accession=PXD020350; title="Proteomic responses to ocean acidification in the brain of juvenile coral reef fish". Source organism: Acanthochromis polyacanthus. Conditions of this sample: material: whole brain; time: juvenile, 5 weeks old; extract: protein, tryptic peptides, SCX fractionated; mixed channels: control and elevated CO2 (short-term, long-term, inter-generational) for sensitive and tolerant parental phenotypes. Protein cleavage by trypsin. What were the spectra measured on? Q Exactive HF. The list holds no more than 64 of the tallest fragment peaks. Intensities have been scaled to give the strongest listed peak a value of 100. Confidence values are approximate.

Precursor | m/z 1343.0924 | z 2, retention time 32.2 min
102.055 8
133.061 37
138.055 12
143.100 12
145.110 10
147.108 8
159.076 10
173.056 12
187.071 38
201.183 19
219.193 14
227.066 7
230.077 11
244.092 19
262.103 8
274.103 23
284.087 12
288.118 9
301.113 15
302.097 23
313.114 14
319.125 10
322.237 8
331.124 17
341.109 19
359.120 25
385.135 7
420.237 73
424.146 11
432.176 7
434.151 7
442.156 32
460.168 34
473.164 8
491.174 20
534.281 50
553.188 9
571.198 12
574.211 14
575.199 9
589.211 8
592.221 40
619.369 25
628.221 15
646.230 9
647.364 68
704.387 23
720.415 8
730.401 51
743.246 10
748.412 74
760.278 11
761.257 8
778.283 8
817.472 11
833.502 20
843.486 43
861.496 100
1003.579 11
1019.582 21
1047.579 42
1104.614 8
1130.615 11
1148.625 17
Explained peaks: 133.061 -> y(1); 262.103 -> y(2); 319.125 -> y(3); 434.151 -> y(4); 491.174 -> y(5); 592.221 -> y(6); 778.283 -> y(8); 420.237 -> b(1); 534.281 -> b(2); 647.364 -> b(3); 748.412 -> b(4); 861.496 -> b(5); 1047.579 -> b(6); 1148.625 -> b(7); 244.092 -> y(2)-H2O; 301.113 -> y(3)-H2O; 302.097 -> y(3)-NH3; 473.164 -> y(5)-H2O; 574.211 -> y(6)-H2O; 575.199 -> y(6)-NH3; 760.278 -> y(8)-H2O; 761.257 -> y(8)-NH3; 730.401 -> b(4)-H2O; 843.486 -> b(5)-H2O; 1130.615 -> b(7)-H2O; 619.369 -> a(3); 720.415 -> a(4); 833.502 -> a(5); 1019.582 -> a(6); 159.076 -> int(TG); 173.056 -> int(GD); 187.071 -> int(EG); 230.077 -> int(GDG); 274.103 -> int(TGD); 288.118 -> int(GET); 313.114 -> int(SEN-H2O); 331.124 -> int(SEN); 359.120 -> int(GDEG); 102.055 -> imm(E)
Proposed sequence: (+304.21)-DNLTLWTSENQGDEGETGDGEN
Certainty: 99%
Modifications: an iTRAQ 8-plex tag on the N-terminus; Molecular formula: C102[13C]7H165N30[15N]O48; Error: +2.8 ppm; Matched intensity: 75%; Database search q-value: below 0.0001; Source protein: Tyrosine 3-monooxygenase/tryptophan 5-monooxygenase activation protein beta (A0A3Q1EX48); Protein positions: 223-244; Observed mass: 2684.170 Da; Stretches of unproven order: S8-E14, G15-E16